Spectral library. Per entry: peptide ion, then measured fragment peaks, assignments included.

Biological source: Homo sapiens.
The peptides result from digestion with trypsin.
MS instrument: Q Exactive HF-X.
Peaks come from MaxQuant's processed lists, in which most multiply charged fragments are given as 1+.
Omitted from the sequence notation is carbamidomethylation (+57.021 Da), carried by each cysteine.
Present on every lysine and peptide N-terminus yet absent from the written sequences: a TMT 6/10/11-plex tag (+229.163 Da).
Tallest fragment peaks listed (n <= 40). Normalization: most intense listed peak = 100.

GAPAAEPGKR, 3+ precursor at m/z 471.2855
102.055 <7>[imm E] 110.071 <3> 112.087 <3>[imm R-NH3] 169.097 <3> 175.119 <12>[y1+] 213.856 <4>
230.170 <17>[tag ion] 240.134 <2>[int APA] 287.192 <6>[b1+] 330.234 <10>[a2+] 335.216 <8>[y4-NH3++] 358.229 <25>[b2+]
498.324 <5>[a4+] 512.340 <3>[int PGK] 514.308 <3> 526.319 <24>[b4+] 529.367 <4> 530.325 <3>
531.332 <8> 569.362 <7>[a5+] 572.372 <5>[y3-NH3+] 597.357 <23>[b5+] 626.420 <9> 669.425 <15>[y4-NH3+]
686.452 <100>[y4+] 698.404 <4>[a6+] 699.407 <6> 726.399 <10>[b6+] 727.402 <14> 899.503 <4>
1055.625 <27> 1096.593 <5> 1099.593 <6> 1101.610 <8> 1126.661 <4> 1183.683 <7>
1238.702 <9> 1256.724 <90> 1306.753 <2> 1412.847 <97>
Assignment confidence: 0.99

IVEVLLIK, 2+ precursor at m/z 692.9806
102.055 <3>[imm E] 110.071 <17> 120.081 <16> 136.076 <11> 173.150 <4> 175.119 <5>
186.153 <4> 188.160 <3> 213.278 <8> 229.118 <5>[int VE] 230.170 <72>[tag ion] 248.181 <13>
315.259 <23>[a1+] 328.186 <3>[int VEV] 342.202 <3>[int EVL] 343.254 <32>[b1+] 376.275 <43>[y1+] 414.327 <3>[a2+]
441.271 <4>[int VEVL] 442.323 <15>[b2+] 463.308 <3> 489.360 <20>[y2+] 543.371 <3>[a3+] 571.366 <35>[b3+]
602.444 <17>[y3+] 642.439 <4>[a4+] 670.434 <23>[b4+] 715.528 <14>[y4+] 783.518 <27>[b5+] 814.596 <9>[y5+]
887.570 <4> 896.602 <19>[b6+] 943.640 <9>[y6+] 996.634 <3> 1009.687 <5>[b7+] 1024.630 <4>
1042.707 <14>[y7+] 1229.835 <25> 1252.740 <7> 1384.955 <100>[prec+]
Assignment confidence: 0.99